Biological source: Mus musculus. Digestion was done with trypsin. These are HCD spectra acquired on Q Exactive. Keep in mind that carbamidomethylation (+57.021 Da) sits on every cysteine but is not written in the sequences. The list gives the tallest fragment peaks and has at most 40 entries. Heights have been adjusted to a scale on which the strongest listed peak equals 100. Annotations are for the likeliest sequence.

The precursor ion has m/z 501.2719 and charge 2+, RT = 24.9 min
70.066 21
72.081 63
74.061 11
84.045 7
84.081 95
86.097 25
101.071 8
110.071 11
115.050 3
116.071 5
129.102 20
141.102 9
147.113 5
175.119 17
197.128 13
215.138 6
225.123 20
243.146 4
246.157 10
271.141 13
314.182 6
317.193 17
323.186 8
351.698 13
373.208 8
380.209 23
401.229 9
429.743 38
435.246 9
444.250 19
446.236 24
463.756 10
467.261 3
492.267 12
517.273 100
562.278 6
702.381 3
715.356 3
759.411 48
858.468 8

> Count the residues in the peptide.
It contains 8 residues.

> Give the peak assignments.
m/z 175.119: y1 +R
m/z 246.157: y2 +A
m/z 317.193: y3 +A
m/z 446.236: y4 +E
m/z 517.273: y5 +A
m/z 759.411: y6 +K(+114.04)
m/z 380.209: y6 2+
m/z 429.743: y7 2+ +V
m/z 225.123: b2-H2O
m/z 467.261: b3-H2O
m/z 116.071: a1
m/z 215.138: a2
m/z 492.267: precursor-H2O 2+
m/z 314.182: int(K(+114.04)A)
m/z 72.081: imm V
m/z 74.061: imm T
m/z 84.045: imm E-H2O

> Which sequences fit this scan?
(+42.01)-TVK(+114.04)AEAAR (prob. 99%)

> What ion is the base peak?
m/z 517.273 corresponds to y5, i.e. the last 5 residues (AEAAR), charge 1+.